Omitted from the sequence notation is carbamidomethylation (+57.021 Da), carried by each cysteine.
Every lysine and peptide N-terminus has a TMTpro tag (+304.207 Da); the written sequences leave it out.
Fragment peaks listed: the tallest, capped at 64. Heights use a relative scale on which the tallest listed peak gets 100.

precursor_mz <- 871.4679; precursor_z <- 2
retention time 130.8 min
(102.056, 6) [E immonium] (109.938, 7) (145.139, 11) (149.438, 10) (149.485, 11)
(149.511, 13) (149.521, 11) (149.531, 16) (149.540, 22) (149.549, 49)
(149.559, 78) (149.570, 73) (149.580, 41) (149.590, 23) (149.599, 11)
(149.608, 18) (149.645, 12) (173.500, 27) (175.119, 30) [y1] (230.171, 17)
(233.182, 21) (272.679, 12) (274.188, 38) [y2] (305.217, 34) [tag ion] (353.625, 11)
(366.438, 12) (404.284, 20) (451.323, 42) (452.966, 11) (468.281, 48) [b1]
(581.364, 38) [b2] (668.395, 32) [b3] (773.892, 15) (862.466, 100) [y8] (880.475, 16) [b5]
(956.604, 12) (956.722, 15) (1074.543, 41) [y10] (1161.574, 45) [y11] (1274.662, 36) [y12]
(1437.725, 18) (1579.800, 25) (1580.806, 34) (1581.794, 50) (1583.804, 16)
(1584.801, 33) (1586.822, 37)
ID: YLSPDATVSTEVR
Confidence: confident, 99%
Mods: only the fixed ones
Molecular formula: C70[13C]7H125N17[15N]2O26
Intensity explained: 36%
Backbone bonds with an ion: 6 of 12
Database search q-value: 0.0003
Protein: Adipocyte enhancer-binding protein 1 (Aebp1, Q640N1)
Species: Mus musculus

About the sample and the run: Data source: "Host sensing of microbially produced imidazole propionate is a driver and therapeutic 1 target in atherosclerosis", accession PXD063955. Sample species: Mus musculus. Protease used: trypsin. The fragmentation method was HCD, and the measurements were made on Orbitrap Fusion.